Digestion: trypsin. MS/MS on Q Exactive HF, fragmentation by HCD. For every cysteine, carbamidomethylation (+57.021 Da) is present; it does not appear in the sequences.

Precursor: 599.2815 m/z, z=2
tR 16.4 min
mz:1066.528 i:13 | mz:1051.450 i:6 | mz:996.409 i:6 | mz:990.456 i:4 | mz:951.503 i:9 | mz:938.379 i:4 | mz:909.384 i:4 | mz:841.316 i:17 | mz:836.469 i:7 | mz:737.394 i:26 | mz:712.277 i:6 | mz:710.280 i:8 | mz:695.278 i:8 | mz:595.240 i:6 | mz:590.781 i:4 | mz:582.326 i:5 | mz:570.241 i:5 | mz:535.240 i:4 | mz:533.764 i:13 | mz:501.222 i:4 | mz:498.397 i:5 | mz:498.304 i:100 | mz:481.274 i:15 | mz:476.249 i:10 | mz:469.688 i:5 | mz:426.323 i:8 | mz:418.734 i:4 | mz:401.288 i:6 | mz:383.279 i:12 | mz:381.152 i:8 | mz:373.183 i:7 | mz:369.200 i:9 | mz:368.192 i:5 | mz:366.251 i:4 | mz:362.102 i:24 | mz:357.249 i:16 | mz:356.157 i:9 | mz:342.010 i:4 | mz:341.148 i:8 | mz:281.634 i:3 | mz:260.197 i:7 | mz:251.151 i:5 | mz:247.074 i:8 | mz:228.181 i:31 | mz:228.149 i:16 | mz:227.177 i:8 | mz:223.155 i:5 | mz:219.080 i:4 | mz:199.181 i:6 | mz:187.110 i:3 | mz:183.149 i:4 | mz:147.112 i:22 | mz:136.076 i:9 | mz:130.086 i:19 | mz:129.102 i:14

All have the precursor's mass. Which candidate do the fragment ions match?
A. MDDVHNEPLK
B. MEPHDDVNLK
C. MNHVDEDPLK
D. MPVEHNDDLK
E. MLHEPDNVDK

Final answer: A, MDDVHNEPLK.

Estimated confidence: confident
Labelled peaks: y1-H2O (129.10), y1-NH3 (130.09), y1 (147.11), a2 (219.08), b2 (247.07), y2 (260.20), internal NEP (341.15), y3 (357.25), b3 (362.10), y6^2 (369.20), internal HNE (381.15), y7^2 (418.73), b8^2 (469.69), y8^2 (476.25), y9^2 (533.76), y5-H2O (582.33), b6 (712.28), y6 (737.39), y7 (836.47), b7 (841.32), b8 (938.38), y8 (951.50), b9 (1051.45), y9 (1066.53)